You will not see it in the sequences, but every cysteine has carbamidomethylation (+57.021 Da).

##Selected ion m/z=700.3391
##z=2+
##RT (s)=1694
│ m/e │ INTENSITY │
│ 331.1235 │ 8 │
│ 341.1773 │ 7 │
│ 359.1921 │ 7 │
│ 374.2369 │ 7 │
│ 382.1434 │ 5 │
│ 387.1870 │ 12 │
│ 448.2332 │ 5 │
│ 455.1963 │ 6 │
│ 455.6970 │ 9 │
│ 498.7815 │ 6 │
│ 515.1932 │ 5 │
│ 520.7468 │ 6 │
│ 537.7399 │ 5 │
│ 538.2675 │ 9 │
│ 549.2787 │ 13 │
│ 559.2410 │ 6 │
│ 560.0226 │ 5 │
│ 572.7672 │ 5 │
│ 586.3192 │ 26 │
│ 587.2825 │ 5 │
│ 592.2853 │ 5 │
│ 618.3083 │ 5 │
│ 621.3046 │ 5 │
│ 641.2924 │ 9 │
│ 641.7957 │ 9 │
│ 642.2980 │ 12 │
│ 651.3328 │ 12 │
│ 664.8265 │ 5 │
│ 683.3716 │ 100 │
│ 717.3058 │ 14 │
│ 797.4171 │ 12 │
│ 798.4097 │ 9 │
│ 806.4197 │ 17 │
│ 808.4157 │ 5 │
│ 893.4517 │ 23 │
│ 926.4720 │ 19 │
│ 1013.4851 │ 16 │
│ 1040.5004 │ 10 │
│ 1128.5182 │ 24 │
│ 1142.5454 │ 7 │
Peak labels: y3 +LNK = 374.2369, y5 +PD = 586.3192, y6 +P = 683.3716, y7 +N = 797.4171, y9 +SE = 1013.4851, y10 +D = 1128.5182, y11^2+ +I = 621.3046, y12^2+ +S = 664.8265, b4 = 387.1870, b7 +SEN = 717.3058, a4 = 359.1921, internal SEN = 331.1235
Hits:
1) ASIDSENPPDLNK (prob. 0.99)
Chemical formula: C58H94N16O24 | Calculated mass: 1398.6627 Da | Error: +0.7 ppm | Cleavages seen: 8 of 12 | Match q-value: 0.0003 | Protein: DNA-dependent protein kinase catalytic subunit (PRKDC, P78527) | Residues: 3017-3029 | Organism: Homo sapiens | Precursor neutral mass: 1398.664 Da | Order not fixed by the main ion series: S5-E6, P9-D10, L11-K13

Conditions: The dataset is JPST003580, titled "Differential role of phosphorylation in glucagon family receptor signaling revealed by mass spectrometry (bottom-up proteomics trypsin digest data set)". The material is from Homo sapiens. Recorded for this sample: strain: FreeStyle 293-F; material: cells; treatment: vehicle (DMSO); time: 10 min. The proteins were cleaved with trypsin.